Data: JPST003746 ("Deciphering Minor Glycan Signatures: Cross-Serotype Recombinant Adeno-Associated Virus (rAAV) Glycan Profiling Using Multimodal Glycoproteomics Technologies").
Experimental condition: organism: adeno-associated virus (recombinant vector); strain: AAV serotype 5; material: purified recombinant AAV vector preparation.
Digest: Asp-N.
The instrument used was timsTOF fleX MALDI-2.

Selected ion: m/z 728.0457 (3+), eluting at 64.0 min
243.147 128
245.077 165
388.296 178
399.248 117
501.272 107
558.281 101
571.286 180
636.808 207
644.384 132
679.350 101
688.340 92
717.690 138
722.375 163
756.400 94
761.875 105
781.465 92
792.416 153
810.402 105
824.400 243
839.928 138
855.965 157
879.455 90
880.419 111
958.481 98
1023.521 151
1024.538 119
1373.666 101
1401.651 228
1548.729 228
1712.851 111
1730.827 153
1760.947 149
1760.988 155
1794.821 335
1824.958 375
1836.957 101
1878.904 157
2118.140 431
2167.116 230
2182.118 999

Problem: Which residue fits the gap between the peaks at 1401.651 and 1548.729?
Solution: Delta = 147.078; match: phenylalanine (F) (residue mass 147.068).

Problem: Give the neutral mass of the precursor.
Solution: From (m/z − 1.00728) × 3 we get 2181.115 Da.

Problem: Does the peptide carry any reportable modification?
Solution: Yes, it carries oxidation on M15.

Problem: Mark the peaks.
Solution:
y_3+	388.296
y_6+	781.465
y_8+	1024.538
y_14++	855.965
y_15+	1824.958
b_2+	245.077
b_6+	756.400
b_8+	958.481
b_11++	636.808
b_12+	1401.651
b_13+	1548.729
b_14++	824.400
b_15+	1794.821
b_10-NH3++	571.286
b_15-CH4SO+	1730.827
a_12+	1373.666
parent-NH3+++	722.375
parent+	2182.118
internal-NKR	399.248

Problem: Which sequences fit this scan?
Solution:
#1 DEINKRTTAENEFVM[Oxidation]LKK (prob. 99%)

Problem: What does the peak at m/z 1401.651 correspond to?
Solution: m/z 1401.651 is assigned as b_12+, that is, the first 12 residues (DEINKRTTAENE), charge 1+.

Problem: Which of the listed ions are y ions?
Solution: y3, y6, y8, y14 and y15.

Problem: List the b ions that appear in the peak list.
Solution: b2, b6, b8, b11, b12, b13, b14 and b15.

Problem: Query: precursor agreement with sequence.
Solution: From the calculated m/z, 728.0439, an error of +2.4 ppm follows.